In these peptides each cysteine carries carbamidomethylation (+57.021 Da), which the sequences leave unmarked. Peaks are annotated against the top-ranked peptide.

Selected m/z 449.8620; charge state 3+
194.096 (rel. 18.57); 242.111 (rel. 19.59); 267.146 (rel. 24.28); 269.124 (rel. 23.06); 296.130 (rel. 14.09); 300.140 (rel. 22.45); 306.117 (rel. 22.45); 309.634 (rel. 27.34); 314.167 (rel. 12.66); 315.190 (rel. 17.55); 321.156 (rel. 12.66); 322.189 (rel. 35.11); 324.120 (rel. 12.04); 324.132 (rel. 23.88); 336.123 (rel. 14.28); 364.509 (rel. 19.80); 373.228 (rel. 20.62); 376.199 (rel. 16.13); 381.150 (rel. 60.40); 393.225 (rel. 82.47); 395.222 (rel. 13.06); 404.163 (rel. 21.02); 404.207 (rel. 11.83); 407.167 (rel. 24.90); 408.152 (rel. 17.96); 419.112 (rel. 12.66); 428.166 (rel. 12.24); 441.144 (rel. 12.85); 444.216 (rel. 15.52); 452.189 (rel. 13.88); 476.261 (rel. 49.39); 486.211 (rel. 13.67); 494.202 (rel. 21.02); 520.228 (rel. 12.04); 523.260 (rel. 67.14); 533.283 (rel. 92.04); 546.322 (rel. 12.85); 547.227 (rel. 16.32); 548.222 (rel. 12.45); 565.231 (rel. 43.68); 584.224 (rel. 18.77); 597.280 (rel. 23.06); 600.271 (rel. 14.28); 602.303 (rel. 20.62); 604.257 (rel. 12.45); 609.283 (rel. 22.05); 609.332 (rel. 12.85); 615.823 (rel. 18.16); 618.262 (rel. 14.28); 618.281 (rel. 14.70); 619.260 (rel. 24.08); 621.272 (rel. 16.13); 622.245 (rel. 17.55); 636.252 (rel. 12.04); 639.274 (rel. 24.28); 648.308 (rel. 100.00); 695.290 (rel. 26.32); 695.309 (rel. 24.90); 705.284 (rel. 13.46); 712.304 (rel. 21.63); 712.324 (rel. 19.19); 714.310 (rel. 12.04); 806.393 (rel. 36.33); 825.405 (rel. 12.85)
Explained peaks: 242.111 is int(GPS), 296.130 is a3, 306.117 is b3-H2O, 309.634 is b7-H2O^2, 322.189 is y2, 324.132 is b3, 376.199 is y3-NH3, 381.150 is b4, 393.225 is y3, 407.167 is int(DHGP), 476.261 is y4-CH4SO, 533.283 is y5-CH4SO, 547.227 is b6-H2O, 565.231 is b6, 597.280 is y5, 618.262 is b7-H2O, 648.308 is y6-CH4SO, 695.290 is y6-NH3, 712.304 is y6
First choice: ADHGPSAN[Deamidated]GM[Oxidation]AFR
Chance of being right: 0.99
Molecular formula: C55H82N18O20S | Mass error: -2.4 ppm | Explained intensity: 47% | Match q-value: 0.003 | Source protein: 4-hydroxyphenylpyruvate dioxygenase (CCNA_02616, A0A0H3CB33) | Position in protein: 73-85 | Observed mass: 1346.564 Da

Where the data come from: Sample origin: Caulobacter vibrioides NA1000. Experimental condition: strain: NA1000; material: whole cells. The peptides result from digestion with trypsin. Data acquired on timsTOF Pro.